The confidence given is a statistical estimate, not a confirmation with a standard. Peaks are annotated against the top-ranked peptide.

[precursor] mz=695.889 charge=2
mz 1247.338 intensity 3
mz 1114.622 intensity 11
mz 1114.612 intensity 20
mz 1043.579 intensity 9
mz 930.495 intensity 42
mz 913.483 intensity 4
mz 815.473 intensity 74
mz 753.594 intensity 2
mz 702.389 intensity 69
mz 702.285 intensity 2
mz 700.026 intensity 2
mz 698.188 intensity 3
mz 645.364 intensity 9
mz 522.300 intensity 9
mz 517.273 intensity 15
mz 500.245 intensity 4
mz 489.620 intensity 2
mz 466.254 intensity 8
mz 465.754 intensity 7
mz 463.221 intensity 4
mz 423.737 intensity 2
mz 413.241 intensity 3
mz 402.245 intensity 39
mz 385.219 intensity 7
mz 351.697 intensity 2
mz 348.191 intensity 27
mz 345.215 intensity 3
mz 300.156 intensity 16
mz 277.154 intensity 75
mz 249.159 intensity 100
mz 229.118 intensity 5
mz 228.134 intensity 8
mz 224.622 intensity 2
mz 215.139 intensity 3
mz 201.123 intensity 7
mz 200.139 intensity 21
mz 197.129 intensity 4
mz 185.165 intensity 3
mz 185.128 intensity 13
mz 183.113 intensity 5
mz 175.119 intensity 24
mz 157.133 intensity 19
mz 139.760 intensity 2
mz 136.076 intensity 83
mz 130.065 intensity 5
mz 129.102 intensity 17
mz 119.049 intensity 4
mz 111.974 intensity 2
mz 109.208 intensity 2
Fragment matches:
249.159: a(2)
136.076: imm Y
277.154: b(2)
815.473: y(7)
702.389: y(6)
930.495: y(8)
402.245: y(3)
348.191: b(3)
175.119: y(1)
200.139: internal-NI-CO
157.133: internal-LA-CO
300.156: internal-ALD
517.273: y(4)
185.128: internal-LA
1114.622: y(10)
1043.579: y(9)
522.300: y(9) 2+
645.364: y(5)
466.254: y(8) 2+ M+1
228.134: internal-NI
465.754: y(8) 2+
385.219: y(3)-NH3
201.123: internal-LD-CO
229.118: internal-LD
913.483: y(8)-NH3
500.245: y(4)-NH3
413.241: internal-LALD
351.697: y(6) 2+
Likeliest peptide: YLALDLGKDNIR, 99%
PTMs: none; Elemental formula: C62H103N17O19; Matched intensity: 88%; Backbone bonds with an ion: 9 of 11; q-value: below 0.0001; Species: Priestia megaterium; Measured neutral mass: 1389.763 Da

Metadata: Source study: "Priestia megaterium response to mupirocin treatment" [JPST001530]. The specimen is from Priestia megaterium NBRC 15308 = ATCC 14581. Recorded for this sample: strain: NBRC 15308 (ATCC 14581). Digestion was done with trypsin. Measured on Q Exactive.